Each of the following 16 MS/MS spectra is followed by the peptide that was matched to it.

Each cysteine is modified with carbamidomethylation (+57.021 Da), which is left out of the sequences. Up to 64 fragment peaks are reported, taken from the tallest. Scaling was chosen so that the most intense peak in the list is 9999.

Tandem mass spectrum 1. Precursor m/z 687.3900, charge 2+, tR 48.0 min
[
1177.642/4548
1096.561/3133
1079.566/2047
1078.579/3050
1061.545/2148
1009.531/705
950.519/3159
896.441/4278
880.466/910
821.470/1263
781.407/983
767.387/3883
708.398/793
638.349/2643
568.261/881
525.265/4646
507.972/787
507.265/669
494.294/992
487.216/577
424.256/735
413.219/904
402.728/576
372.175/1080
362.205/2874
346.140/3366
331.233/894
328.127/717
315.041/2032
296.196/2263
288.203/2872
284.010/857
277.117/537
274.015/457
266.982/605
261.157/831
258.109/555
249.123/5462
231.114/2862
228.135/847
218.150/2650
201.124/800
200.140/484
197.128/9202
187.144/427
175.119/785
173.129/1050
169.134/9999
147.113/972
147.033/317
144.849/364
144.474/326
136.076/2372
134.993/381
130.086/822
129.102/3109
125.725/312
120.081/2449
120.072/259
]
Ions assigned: {"147.113": "y1", "218.150": "y2", "331.233": "y3", "494.294": "y4", "708.398": "y6", "821.470": "y7", "950.519": "y8", "1078.579": "y9", "1177.642": "y10", "197.128": "b2", "296.196": "b3", "424.256": "b4", "781.407": "b7", "880.466": "b8", "129.102": "y1-H2O", "130.086": "y1-NH3", "200.140": "y2-H2O", "201.124": "y2-NH3", "402.728": "y7-NH3++", "1061.545": "y9-NH3", "169.134": "a2", "228.135": "internal-VQ", "258.109": "internal-QE", "136.076": "imm Y"}
Likeliest peptide: PVVQEIDVYLAK - 99%

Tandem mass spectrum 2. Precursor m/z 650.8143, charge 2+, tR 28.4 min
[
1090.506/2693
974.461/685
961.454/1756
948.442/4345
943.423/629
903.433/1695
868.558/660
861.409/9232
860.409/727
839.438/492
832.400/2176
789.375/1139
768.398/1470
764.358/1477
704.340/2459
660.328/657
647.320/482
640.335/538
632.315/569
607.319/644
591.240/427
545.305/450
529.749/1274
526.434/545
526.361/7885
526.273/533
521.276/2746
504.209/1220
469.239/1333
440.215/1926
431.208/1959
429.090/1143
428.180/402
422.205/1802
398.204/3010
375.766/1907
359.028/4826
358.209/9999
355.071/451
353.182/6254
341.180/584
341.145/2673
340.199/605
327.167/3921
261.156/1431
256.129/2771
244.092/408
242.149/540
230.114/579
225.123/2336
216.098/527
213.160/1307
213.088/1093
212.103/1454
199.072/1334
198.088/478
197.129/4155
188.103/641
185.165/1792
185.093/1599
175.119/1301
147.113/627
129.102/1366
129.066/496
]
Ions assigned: {"147.113": "y1", "261.156": "y2", "358.209": "y3", "521.276": "y4", "764.358": "y6", "861.409": "y7", "431.208": "y7++", "948.442": "y8", "225.123": "b2", "353.182": "b3", "440.215": "b4", "943.423": "b8", "129.102": "y1-H2O", "340.199": "y3-H2O", "341.180": "y3-NH3", "529.749": "y9-H2O++", "422.205": "b4-H2O", "197.129": "a2", "185.093": "internal-SP", "188.103": "internal-QS-CO", "198.088": "internal-QS-H2O", "212.103": "internal-PN", "213.088": "internal-PD", "216.098": "internal-QS", "242.149": "internal-IQ", "244.092": "internal-DQ", "341.145": "internal-PDQ", "428.180": "internal-QSPD", "504.209": "internal-PDQY"}
Likeliest peptide: [Gln->pyro-Glu]-QIQSPDQYPNK - 99%

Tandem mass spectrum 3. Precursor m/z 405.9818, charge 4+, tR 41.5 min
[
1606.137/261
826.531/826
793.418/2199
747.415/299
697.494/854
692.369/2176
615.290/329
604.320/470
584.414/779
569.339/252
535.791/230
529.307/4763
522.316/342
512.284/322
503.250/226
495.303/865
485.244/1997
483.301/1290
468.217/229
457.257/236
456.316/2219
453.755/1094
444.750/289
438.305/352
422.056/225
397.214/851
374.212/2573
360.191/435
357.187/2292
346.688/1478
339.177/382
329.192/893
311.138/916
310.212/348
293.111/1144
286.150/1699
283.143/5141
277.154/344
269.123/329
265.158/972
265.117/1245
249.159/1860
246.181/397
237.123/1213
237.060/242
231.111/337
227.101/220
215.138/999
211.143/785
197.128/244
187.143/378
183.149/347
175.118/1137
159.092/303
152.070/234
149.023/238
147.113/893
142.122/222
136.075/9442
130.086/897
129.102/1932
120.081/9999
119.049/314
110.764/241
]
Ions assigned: {"147.113": "y1", "246.181": "y2", "456.316": "y4", "584.414": "y5", "697.494": "y6", "826.531": "y7", "495.303": "y8++", "286.150": "b2", "357.187": "b3", "485.244": "b4", "129.102": "y1-H2O", "130.086": "y1-NH3", "438.305": "y4-H2O", "269.123": "b2-NH3", "339.177": "b3-H2O", "468.217": "b4-NH3", "615.290": "b5-NH3", "329.192": "a3", "183.149": "internal-PL-CO", "211.143": "internal-PL", "265.117": "internal-YE-CO", "283.143": "internal-FY-CO", "293.111": "internal-YE", "310.212": "internal-PLV", "311.138": "internal-FY", "120.081": "imm F", "136.075": "imm Y"}
Likeliest peptide: REAQFYEIKPLVK - 99%

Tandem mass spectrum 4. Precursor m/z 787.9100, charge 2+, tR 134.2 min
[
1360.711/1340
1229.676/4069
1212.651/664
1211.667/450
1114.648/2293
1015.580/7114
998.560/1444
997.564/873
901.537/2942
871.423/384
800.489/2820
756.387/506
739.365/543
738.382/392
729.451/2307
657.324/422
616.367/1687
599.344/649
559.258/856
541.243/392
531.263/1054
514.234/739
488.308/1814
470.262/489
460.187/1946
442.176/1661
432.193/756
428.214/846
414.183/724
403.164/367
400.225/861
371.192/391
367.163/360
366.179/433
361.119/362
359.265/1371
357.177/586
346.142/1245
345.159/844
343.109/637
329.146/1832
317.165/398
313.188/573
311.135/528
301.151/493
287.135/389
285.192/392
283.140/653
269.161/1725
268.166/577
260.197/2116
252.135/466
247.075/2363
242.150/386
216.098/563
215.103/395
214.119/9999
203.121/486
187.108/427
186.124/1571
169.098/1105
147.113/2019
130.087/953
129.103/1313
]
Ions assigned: {"147.113": "y1", "260.197": "y2", "359.265": "y3", "488.308": "y4", "616.367": "y5", "729.451": "y6", "800.489": "y7", "901.537": "y8", "1015.580": "y9", "1114.648": "y10", "1229.676": "y11", "1360.711": "y12", "214.119": "b3", "345.159": "b4", "460.187": "b5", "559.258": "b6", "129.103": "y1-H2O", "130.087": "y1-NH3", "599.344": "y5-NH3", "997.564": "y9-H2O", "998.560": "y9-NH3", "1211.667": "y11-H2O", "1212.651": "y11-NH3", "442.176": "b5-H2O", "541.243": "b6-H2O", "186.124": "a3", "317.165": "a4", "432.193": "a5", "531.263": "a6", "187.108": "internal-DV-CO", "215.103": "internal-DV", "216.098": "internal-NT", "242.150": "internal-LQ", "247.075": "internal-MD", "287.135": "internal-NTA", "313.188": "internal-ALQ", "329.146": "internal-DVN", "346.142": "internal-VMD", "357.177": "internal-QEV", "371.192": "internal-LQE", "403.164": "internal-GVMD", "470.262": "internal-LQEV"}
Likeliest peptide: GGVMDVNTALQEVLK selected as M+1 - 90%

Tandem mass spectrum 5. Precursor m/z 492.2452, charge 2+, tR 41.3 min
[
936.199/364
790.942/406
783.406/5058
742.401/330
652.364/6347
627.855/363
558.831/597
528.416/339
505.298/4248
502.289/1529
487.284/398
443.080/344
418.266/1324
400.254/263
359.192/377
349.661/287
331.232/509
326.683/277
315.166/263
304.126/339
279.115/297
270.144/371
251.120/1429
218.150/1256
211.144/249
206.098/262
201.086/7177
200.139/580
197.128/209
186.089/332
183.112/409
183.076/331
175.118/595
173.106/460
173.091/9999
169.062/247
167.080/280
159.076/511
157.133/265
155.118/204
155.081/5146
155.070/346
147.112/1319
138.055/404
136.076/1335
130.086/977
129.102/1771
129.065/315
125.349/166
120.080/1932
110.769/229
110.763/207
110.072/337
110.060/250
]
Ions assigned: {"147.112": "y1", "218.150": "y2", "331.232": "y3", "418.266": "y4", "505.298": "y5", "652.364": "y6", "326.683": "y6++", "783.406": "y7", "201.086": "b2", "129.102": "y1-H2O", "130.086": "y1-NH3", "200.139": "y2-H2O", "400.254": "y4-H2O", "487.284": "y5-H2O", "183.076": "b2-H2O", "173.091": "a2", "251.120": "internal-MF-CO", "279.115": "internal-MF", "359.192": "internal-SSLA", "120.080": "imm F"}
Likeliest peptide: AEMFSSLAK - 99%

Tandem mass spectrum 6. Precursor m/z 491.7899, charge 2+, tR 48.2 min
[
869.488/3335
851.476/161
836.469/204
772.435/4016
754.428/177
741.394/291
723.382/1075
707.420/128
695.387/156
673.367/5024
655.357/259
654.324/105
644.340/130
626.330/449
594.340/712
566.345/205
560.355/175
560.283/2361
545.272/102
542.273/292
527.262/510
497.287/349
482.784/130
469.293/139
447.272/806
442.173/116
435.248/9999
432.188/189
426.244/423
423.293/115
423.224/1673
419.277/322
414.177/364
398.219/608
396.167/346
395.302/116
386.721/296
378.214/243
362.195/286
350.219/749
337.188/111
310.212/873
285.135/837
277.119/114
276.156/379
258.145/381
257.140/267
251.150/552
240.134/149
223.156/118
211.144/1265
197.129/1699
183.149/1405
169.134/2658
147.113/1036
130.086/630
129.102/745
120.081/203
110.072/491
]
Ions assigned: {"147.113": "y1", "276.156": "y2", "423.224": "y3", "560.283": "y4", "673.367": "y5", "337.188": "y5++", "772.435": "y6", "386.721": "y6++", "869.488": "y7", "435.248": "y7++", "211.144": "b2", "310.212": "b3", "423.293": "b4", "560.355": "b5", "707.420": "b6", "836.469": "b7", "129.102": "y1-H2O", "130.086": "y1-NH3", "258.145": "y2-H2O", "542.273": "y4-H2O", "655.357": "y5-H2O", "754.428": "y6-H2O", "851.476": "y7-H2O", "426.244": "y7-H2O++", "183.149": "a2", "395.302": "a4", "482.784": "precursor-H2O++", "169.134": "internal-PV-CO", "197.129": "internal-PV", "223.156": "internal-LH-CO", "251.150": "internal-LH", "257.140": "internal-HF-CO", "277.119": "internal-FE", "285.135": "internal-HF", "350.219": "internal-VLH", "396.167": "internal-HFE-H2O", "398.219": "internal-LHF", "414.177": "internal-HFE", "447.272": "internal-PVLH", "497.287": "internal-VLHF", "527.262": "internal-LHFE", "594.340": "internal-PVLHF", "723.382": "internal-PVLHFE", "110.072": "imm H", "120.081": "imm F"}
Likeliest peptide: LPVLHFEK - 99%

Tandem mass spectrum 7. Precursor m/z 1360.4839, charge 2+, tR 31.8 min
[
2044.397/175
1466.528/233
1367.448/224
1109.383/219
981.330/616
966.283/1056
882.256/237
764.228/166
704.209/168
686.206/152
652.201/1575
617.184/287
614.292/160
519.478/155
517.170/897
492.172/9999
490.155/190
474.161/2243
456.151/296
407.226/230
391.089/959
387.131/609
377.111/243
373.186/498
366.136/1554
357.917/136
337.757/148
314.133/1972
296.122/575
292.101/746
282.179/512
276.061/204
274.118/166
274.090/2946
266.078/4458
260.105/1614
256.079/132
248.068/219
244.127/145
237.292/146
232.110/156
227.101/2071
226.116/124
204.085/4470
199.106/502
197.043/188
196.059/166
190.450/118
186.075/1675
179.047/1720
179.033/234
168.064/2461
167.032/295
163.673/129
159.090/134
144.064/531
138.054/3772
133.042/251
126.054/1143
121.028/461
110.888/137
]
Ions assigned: {"179.047": "y1", "266.078": "y2", "492.172": "y4", "652.201": "y5", "882.256": "y7", "981.330": "y8", "1109.383": "y9", "260.105": "b2", "373.186": "b3", "614.292": "b6", "248.068": "y2-H2O", "377.111": "y3-H2O", "474.161": "y4-H2O", "232.110": "a2", "199.106": "internal-PE-CO", "227.101": "internal-PE", "274.118": "internal-CL", "276.061": "internal-CD", "296.122": "internal-PES-H2O", "314.133": "internal-PES", "387.131": "internal-CPE", "391.089": "internal-DDC", "490.155": "internal-VDDC", "517.170": "internal-PGSCD", "133.042": "imm C(cam)", "159.090": "imm W"}
Likeliest peptide: VCLPGSCDSCSDSWQVDDCPESC - 90%

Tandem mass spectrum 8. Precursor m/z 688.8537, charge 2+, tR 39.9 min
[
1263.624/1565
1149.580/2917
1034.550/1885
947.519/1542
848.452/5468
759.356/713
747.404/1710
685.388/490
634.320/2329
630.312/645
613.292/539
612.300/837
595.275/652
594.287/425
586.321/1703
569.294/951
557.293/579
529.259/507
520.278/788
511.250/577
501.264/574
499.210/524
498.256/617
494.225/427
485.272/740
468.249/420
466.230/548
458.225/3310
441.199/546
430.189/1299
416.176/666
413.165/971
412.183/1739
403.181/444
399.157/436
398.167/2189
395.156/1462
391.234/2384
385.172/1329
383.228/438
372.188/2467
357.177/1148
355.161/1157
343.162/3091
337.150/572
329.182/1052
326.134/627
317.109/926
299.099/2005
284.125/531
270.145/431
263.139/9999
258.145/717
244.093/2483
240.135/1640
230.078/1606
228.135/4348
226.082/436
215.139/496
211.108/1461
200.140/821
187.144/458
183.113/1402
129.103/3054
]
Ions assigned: {"263.139": "y2", "391.234": "y3", "520.278": "y4", "634.320": "y5", "747.404": "y6", "848.452": "y7", "947.519": "y8", "1034.550": "y9", "1149.580": "y10", "1263.624": "y11", "228.135": "b2", "343.162": "b3", "430.189": "b4", "529.259": "b5", "630.312": "b6", "211.108": "b2-NH3", "326.134": "b3-NH3", "412.183": "b4-H2O", "413.165": "b4-NH3", "511.250": "b5-H2O", "612.300": "b6-H2O", "200.140": "a2", "501.264": "a5", "187.144": "internal-TL-CO", "215.139": "internal-TL", "226.082": "internal-NE-H2O", "230.078": "internal-ND", "240.135": "internal-EK-H2O", "244.093": "internal-NE", "258.145": "internal-EK", "299.099": "internal-NDS-H2O", "317.109": "internal-NDS", "329.182": "internal-TLN", "357.177": "internal-LNE", "372.188": "internal-NEK", "403.181": "internal-DSVT", "416.176": "internal-NDSV", "458.225": "internal-TLNE", "485.272": "internal-LNEK"}
Likeliest peptide: INDSVTLNEKPF - 99%

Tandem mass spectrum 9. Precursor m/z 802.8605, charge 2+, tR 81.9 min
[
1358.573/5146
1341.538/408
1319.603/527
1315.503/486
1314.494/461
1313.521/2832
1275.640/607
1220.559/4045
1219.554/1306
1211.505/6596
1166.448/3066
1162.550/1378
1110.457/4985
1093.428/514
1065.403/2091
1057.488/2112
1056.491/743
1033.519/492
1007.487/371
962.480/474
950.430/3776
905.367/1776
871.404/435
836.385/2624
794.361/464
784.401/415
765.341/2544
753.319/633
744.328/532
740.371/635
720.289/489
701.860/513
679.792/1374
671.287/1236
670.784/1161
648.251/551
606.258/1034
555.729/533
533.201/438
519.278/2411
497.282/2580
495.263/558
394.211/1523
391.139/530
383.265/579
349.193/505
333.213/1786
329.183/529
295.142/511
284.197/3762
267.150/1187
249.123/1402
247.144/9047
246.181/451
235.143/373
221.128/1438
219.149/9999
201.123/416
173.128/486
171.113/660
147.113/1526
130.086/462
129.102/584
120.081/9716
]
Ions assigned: {"147.113": "y1", "246.181": "y2", "333.213": "y3", "519.278": "y5", "247.144": "b2", "129.102": "y1-H2O", "130.086": "y1-NH3", "1341.538": "b12-H2O", "219.149": "a2", "794.361": "precursor-NH3++", "120.081": "imm F"}
Likeliest peptide: FVM[Oxidation]TDCTKSGESVK - 90%

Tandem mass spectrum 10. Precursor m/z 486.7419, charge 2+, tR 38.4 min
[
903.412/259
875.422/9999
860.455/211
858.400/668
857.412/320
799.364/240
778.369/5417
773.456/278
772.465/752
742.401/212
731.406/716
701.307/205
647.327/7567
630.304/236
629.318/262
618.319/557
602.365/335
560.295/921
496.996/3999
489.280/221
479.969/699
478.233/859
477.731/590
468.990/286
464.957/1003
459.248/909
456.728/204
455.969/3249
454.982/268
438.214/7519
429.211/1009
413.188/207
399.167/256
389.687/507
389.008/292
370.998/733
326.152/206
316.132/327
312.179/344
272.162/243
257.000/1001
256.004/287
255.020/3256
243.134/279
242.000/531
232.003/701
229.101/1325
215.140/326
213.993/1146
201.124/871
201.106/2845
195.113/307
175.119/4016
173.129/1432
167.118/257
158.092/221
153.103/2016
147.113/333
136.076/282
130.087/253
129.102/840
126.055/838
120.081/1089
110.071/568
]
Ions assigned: {"175.119": "y1", "312.179": "y2", "459.248": "y3", "560.295": "y4", "647.327": "y5", "778.369": "y6", "389.687": "y6++", "875.422": "y7", "438.214": "y7++", "195.113": "b2", "326.152": "b3", "413.188": "b4", "158.092": "y1-NH3", "629.318": "y5-H2O", "630.304": "y5-NH3", "857.412": "y7-H2O", "858.400": "y7-NH3", "429.211": "y7-H2O++", "167.118": "a2", "477.731": "precursor-H2O++", "201.106": "internal-PM-CO", "229.101": "internal-PM", "316.132": "internal-PMS", "701.307": "internal-PMSTFH", "110.071": "imm H", "120.081": "imm F"}
Likeliest peptide: PPMSTFHR - 99%

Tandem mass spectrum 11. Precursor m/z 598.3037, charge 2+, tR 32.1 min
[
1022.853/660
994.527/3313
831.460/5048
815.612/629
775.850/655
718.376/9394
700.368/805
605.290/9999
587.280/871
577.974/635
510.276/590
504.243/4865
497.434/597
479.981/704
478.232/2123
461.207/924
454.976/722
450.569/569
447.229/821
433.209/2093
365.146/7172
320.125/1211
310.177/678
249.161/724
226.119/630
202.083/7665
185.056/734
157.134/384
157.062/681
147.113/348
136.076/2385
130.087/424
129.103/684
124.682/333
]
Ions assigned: {"147.113": "y1", "504.243": "y5", "605.290": "y6", "718.376": "y7", "831.460": "y8", "994.527": "y9", "202.083": "b2", "365.146": "b3", "478.232": "b4", "129.103": "y1-H2O", "130.087": "y1-NH3", "587.280": "y6-H2O", "700.368": "y7-H2O", "185.056": "b2-NH3", "461.207": "b4-NH3", "136.076": "imm Y"}
Likeliest peptide: SNYLLTGGQDK - 99%

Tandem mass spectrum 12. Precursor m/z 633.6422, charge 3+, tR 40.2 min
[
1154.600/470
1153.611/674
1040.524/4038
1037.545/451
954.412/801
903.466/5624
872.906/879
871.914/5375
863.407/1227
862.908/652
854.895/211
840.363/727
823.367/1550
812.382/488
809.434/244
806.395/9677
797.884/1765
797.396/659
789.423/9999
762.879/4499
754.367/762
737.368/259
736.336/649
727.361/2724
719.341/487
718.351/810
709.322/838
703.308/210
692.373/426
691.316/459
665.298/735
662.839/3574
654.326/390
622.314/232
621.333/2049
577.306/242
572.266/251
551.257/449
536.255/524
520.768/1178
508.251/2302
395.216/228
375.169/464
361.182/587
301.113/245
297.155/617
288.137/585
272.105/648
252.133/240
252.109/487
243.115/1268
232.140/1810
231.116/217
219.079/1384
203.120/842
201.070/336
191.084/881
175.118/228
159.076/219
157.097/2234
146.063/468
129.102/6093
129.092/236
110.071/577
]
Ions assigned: {"175.118": "y1", "232.140": "y2", "361.182": "y3", "508.251": "y4", "621.333": "y5", "692.373": "y6", "789.423": "y7", "395.216": "y7++", "903.466": "y8", "1040.524": "y9", "520.768": "y9++", "1153.611": "y10", "577.306": "y10++", "662.839": "y12++", "727.361": "y13++", "762.879": "y14++", "806.395": "y15++", "871.914": "y16++", "157.097": "b2", "288.137": "b3", "375.169": "b4", "862.908": "b17++", "654.326": "y12-NH3++", "718.351": "y13-H2O++", "754.367": "y14-NH3++", "797.396": "y15-H2O++", "797.884": "y15-NH3++", "863.407": "y16-NH3++", "129.102": "a2", "159.076": "internal-SA", "191.084": "internal-MS-CO", "201.070": "internal-MS-H2O", "203.120": "internal-VM-CO", "219.079": "internal-MS", "231.116": "internal-VM", "252.109": "internal-HN", "301.113": "internal-EGN", "110.071": "imm H"}
Likeliest peptide: GVMSAEGNLHNPALFEGR - 99%

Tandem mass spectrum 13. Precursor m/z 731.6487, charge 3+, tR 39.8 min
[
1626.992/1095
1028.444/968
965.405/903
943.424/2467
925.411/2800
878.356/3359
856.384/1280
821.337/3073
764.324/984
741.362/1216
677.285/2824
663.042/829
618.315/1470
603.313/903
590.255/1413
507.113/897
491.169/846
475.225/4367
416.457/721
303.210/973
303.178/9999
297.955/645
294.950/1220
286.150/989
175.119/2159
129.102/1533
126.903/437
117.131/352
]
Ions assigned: {"175.119": "y1", "303.178": "y2", "475.225": "y4", "590.255": "y5", "677.285": "y6", "764.324": "y7", "821.337": "y8", "878.356": "y9", "965.405": "y10", "741.362": "b6", "856.384": "b7", "943.424": "b8", "286.150": "y2-NH3", "925.411": "b8-H2O"}
Likeliest peptide: [Acetyl]-EAQRVDDSPSTSGGSSDGDQR - 99%

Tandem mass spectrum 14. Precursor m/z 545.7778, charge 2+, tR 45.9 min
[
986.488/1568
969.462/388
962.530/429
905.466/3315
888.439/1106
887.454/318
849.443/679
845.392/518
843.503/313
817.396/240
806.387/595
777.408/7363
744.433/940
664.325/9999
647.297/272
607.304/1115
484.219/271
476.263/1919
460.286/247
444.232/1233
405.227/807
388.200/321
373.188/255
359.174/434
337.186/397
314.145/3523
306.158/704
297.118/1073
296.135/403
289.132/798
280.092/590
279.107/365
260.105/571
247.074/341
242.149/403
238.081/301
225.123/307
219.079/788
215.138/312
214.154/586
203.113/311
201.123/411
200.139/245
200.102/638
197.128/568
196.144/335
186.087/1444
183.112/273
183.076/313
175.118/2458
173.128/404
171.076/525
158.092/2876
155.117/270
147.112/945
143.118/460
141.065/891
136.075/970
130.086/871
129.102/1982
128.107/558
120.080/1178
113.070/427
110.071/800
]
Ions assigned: {"175.118": "y1", "306.158": "y2", "405.227": "y3", "476.263": "y4", "607.304": "y5", "664.325": "y6", "777.408": "y7", "905.466": "y8", "186.087": "b2", "314.145": "b3", "289.132": "y2-NH3", "388.200": "y3-NH3", "647.297": "y6-NH3", "888.439": "y8-NH3", "296.135": "b3-H2O", "297.118": "b3-NH3", "158.092": "a2", "200.102": "internal-AQ", "214.154": "internal-QL-CO", "242.149": "internal-QL", "260.105": "internal-GMA", "359.174": "internal-GMAV", "373.188": "internal-LGMA"}
Likeliest peptide: NAQLGMAVMR - 99%

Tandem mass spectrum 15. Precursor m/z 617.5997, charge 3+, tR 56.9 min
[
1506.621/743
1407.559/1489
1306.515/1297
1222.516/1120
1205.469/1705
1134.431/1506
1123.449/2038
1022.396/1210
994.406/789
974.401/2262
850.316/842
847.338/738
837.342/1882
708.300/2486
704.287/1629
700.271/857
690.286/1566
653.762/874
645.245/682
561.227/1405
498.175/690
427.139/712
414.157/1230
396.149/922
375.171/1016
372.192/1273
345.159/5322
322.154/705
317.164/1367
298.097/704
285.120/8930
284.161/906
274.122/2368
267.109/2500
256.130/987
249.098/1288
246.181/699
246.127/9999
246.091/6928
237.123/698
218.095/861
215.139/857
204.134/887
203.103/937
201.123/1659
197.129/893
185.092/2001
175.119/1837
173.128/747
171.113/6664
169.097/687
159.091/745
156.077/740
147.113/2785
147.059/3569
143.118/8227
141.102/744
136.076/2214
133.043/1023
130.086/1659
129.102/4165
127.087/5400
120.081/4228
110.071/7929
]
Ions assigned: {"285.120": "y2", "414.157": "y3", "561.227": "y4", "708.300": "y5", "837.342": "y6", "974.401": "y7", "1134.431": "y8", "1205.469": "y9", "1306.515": "y10", "653.762": "y10++", "1407.559": "y11", "704.287": "y11++", "1506.621": "y12", "345.159": "b3", "267.109": "y2-H2O", "396.149": "y3-H2O", "690.286": "y5-H2O", "317.164": "a3", "427.139": "internal-CHE", "498.175": "internal-ACHE", "110.071": "imm H", "120.081": "imm F", "133.043": "imm C(cam)"}
Likeliest peptide: [Carbamyl]-VAMVTTACHEFFEHE - 98%

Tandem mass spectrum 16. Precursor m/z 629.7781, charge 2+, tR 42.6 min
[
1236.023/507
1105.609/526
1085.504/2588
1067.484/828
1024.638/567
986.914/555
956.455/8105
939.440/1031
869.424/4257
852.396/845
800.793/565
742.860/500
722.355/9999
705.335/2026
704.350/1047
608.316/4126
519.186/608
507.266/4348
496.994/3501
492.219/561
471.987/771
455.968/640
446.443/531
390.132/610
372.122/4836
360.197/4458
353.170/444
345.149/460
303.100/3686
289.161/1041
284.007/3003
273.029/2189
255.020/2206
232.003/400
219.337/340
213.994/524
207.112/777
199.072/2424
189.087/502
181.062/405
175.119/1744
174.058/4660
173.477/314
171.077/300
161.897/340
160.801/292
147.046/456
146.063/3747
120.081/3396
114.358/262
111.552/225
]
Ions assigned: {"175.119": "y1", "289.161": "y2", "360.197": "y3", "507.266": "y4", "608.316": "y5", "722.355": "y6", "869.424": "y7", "956.455": "y8", "1085.504": "y9", "174.058": "b1", "303.100": "b2", "390.132": "b3", "704.350": "y6-H2O", "705.335": "y6-NH3", "353.170": "y6-NH3++", "852.396": "y7-NH3", "1067.484": "y9-H2O", "372.122": "b3-H2O", "519.186": "b4-H2O", "146.063": "a1", "120.081": "imm F"}
Likeliest peptide: [Acetyl]-MESFNTFANR - 99%

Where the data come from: Sample: Homo sapiens. The peptide ions were fragmented by HCD.